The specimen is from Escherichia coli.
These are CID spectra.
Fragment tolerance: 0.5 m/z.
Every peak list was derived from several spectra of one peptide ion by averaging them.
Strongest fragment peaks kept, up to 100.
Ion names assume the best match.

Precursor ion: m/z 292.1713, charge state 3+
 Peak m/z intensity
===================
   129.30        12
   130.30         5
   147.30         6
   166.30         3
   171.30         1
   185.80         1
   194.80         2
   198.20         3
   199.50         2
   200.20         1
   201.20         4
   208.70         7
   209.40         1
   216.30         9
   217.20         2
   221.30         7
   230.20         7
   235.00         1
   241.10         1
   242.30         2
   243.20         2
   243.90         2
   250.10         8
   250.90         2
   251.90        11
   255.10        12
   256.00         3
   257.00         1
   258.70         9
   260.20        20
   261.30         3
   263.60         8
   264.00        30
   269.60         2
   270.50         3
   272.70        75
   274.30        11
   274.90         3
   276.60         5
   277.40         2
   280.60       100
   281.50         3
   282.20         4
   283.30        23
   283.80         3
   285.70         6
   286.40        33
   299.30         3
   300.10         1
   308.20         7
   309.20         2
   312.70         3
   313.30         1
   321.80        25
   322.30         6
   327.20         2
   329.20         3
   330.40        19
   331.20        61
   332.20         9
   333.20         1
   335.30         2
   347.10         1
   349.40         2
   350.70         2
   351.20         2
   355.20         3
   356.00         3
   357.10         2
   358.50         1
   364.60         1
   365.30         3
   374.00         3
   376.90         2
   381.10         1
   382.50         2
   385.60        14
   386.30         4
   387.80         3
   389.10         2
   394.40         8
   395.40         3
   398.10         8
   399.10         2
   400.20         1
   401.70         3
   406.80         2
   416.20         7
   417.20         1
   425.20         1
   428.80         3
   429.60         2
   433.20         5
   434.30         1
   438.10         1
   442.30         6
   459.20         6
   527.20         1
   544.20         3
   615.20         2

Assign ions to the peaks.
260.20 y2, 331.20 y3, 459.20 y4, 330.40 y6++, 216.30 b2, 416.20 b4, 544.20 b5, 272.70 b5++, 263.60 b5-H2O++ or y7+++, 286.40 parent-H2O+++, 417.20 b4 M+1

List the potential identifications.
SKAEQALK
P(correct): 99%

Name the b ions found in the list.
b2, b4 and b5.